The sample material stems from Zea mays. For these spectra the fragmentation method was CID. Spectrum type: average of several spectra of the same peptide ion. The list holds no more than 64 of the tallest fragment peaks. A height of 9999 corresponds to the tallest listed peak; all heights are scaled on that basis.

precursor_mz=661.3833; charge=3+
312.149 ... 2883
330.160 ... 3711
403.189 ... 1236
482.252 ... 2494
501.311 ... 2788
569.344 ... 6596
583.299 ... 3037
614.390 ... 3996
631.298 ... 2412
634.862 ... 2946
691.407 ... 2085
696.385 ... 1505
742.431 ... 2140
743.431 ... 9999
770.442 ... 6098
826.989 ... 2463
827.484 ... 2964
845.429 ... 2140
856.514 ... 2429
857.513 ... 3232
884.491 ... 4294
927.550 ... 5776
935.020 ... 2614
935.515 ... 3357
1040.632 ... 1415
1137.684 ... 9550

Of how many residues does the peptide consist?
Residue count: 18.

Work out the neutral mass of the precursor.
Using (m/z − 1.00728) × 3, the mass is 1981.128 Da.

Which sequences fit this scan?
LTDLGTLMPLAIELTRPK
Confidence in the match: confident
Competing matches: nothing close

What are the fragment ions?
b3-H2O 312.15, b3 330.16, int. GTLM 403.19, b5-H2O 482.25, y4 501.31, y10²⁺ 569.34, b6-H2O 583.30, y5 614.39, y11²⁺ 634.86, y12²⁺ 691.41, b7-H2O 696.39, y6 743.43, y14²⁺ 770.44, y15²⁺ 826.99, y15²⁺ 13C 827.48, b8 845.43, y7 856.51, y16²⁺ 884.49, y8 927.55, y17²⁺ 935.02, y17²⁺ 13C 935.52, y9 1040.63, y10 1137.68